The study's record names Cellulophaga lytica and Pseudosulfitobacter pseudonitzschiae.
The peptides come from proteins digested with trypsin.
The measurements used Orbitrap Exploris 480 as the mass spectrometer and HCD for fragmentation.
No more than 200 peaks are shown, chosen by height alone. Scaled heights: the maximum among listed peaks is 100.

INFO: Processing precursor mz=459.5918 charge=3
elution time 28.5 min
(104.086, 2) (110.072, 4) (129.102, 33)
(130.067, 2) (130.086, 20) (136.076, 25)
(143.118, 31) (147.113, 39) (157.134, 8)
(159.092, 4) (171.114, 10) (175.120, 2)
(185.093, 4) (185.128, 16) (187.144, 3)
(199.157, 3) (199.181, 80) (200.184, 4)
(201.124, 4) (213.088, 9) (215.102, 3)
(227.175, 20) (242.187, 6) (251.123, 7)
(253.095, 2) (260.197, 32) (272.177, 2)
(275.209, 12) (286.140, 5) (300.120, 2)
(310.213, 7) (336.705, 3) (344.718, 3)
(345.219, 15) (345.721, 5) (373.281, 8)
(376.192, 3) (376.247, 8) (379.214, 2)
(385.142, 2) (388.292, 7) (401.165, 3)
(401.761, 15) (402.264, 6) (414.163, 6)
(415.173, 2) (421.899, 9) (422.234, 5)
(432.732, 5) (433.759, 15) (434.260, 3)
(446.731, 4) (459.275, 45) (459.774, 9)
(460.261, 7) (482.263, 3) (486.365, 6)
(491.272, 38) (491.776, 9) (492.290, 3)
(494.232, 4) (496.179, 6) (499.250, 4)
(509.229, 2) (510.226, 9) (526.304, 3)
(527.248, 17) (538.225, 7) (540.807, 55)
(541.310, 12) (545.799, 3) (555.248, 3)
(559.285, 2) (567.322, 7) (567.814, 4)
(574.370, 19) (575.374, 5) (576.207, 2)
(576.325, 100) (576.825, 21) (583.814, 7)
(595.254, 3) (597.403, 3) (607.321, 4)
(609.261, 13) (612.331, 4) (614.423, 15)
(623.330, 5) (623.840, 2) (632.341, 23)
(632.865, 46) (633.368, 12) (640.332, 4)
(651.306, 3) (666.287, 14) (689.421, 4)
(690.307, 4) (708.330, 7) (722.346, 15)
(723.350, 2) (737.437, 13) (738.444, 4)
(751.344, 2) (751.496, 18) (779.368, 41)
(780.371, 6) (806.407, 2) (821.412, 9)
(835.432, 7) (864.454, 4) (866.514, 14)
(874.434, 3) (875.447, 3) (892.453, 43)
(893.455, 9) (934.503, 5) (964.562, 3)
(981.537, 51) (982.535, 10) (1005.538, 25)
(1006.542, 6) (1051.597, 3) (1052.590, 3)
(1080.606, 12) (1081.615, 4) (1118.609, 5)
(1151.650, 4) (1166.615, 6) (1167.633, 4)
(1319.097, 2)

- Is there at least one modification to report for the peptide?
  No modification to report.

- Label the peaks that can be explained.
  y1-H2O (129.10), y1-NH3 (130.09), imm Y (136.08), y1 (147.11), imm W (159.09), y2 (275.21), y3 (388.29), y10(3+) (421.90), y10(3+) iso1 (422.23), a5 (499.25), b5-H2O (509.23), b5-NH3 (510.23), y8(2+) (526.30), b5 (527.25), y4 (574.37), y4 iso1 (575.37), y9(2+) (583.81), b10-NH3(2+) (607.32), y10-H2O(2+) (623.33), y10(2+) (632.34), b6 (640.33), y5 (737.44), y5 iso1 (738.44), y7 (964.56), y8 (1051.60), y9 (1166.62)

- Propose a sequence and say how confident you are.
  LPDSNLYWIKK (confidence 99%)